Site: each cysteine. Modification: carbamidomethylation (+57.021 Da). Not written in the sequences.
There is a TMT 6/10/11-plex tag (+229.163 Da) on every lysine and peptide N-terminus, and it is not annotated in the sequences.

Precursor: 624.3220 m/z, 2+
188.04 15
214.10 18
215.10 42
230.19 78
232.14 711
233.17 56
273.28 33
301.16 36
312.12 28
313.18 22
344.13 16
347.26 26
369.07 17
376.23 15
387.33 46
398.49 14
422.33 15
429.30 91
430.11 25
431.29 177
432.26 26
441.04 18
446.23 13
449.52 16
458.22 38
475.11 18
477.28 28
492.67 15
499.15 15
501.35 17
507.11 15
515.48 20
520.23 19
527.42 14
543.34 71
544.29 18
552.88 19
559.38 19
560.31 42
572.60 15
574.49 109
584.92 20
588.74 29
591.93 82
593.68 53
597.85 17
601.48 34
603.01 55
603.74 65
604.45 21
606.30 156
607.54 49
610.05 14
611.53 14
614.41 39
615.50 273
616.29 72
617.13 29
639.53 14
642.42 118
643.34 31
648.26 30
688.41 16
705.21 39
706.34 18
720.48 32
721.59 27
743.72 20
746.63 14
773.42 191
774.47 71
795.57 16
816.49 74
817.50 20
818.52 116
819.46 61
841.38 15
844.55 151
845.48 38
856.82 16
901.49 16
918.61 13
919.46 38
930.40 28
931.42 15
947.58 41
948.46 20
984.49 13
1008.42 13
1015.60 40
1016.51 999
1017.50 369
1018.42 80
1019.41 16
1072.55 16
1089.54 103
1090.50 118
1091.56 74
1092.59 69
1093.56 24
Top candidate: AQNVMAGN[+0.9840]GR - 99%
PTMs: deamidation on N8
Theoretical neutral mass: 1246.6291 Da
Precursor mass error: +0.3 ppm
Share of listed intensity explained: 59%
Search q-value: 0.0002
Source protein: Interferon-induced GTP-binding protein Mx2 (MX2, P20592)
Location: 193-202
Precursor neutral mass: 1246.629 Da
Order not fixed by the main ion series: G9-R10
Peak identities:
m/z 1016.51: b8
m/z 232.14: y2
m/z 1017.50: b8 isotope
m/z 615.50: prec-18(2+)
m/z 773.42: b5
m/z 606.30: y6
m/z 844.55: b6
m/z 642.42: b4
m/z 429.30: b2
m/z 816.49: a6
m/z 543.34: b3
m/z 774.47: b5 isotope
m/z 215.10: y2-17
m/z 947.58: y9
m/z 614.41: a4
m/z 458.22: y5-17
m/z 845.48: b6 isotope
m/z 301.16: b1
m/z 273.28: a1
m/z 643.34: b4 isotope
m/z 930.40: y9-17
m/z 347.26: y3
m/z 430.11: b2 isotope
m/z 948.46: y9 isotope
m/z 515.48: a3
m/z 544.29: b3 isotope
m/z 931.42: y9-17 isotope

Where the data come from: Sample source (organism): Homo sapiens. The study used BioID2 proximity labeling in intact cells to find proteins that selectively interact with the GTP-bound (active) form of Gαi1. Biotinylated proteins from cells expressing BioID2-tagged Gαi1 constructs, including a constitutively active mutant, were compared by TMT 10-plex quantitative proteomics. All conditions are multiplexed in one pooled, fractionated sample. Peptides were generated by digestion with trypsin. The peptide ions were fragmented by CID; the mass spectrometer was Orbitrap Fusion. Fragments were measured at unit resolution, so match them within 0.5 m/z.